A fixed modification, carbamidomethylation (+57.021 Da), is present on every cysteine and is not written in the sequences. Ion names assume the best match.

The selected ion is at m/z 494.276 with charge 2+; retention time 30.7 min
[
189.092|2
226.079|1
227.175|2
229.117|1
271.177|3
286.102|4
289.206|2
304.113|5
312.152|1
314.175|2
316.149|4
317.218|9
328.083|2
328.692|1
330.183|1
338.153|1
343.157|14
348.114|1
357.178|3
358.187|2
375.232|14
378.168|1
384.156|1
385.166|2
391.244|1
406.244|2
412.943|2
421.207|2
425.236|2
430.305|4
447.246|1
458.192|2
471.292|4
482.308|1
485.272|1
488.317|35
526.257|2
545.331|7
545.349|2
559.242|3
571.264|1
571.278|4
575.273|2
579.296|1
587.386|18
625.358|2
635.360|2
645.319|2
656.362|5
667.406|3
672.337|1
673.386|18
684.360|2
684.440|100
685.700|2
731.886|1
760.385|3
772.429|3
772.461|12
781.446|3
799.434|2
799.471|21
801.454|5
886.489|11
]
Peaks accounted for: 271.18 [y2-NH3] | 286.10 [b3-H2O] | 304.11 [b3] | 312.15 [internal-DPV] | 375.23 [y3] | 425.24 [internal-DPVL] | 471.29 [y4-NH3] | 485.27 [precursor-H2O^2+] | 488.32 [y4] | 587.39 [y5] | 667.41 [y6-NH3] | 684.44 [y6] | 781.45 [y7-H2O] | 799.47 [y7] | 886.49 [y8]
Ranked matches: {"TSDPVLSIR": "99%"}
Formula: C42H74N12O15 | Monoisotopic mass: 986.5397 Da | Share of listed intensity explained: 60% | Cleavages seen: 6 of 8 | Species: Caulobacter vibrioides | Precursor neutral mass: 986.537 Da | Stretches of unproven order: S7-R9

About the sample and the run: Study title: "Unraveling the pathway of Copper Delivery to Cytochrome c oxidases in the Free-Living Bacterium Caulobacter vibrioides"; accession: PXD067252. Source organism: Caulobacter vibrioides NA1000. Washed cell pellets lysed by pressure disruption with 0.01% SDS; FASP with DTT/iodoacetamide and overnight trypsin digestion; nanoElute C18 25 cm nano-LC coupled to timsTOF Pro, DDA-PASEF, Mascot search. Sample conditions: strain: NA1000; material: whole cells. Enzyme: trypsin. Instrument for these spectra: timsTOF Pro.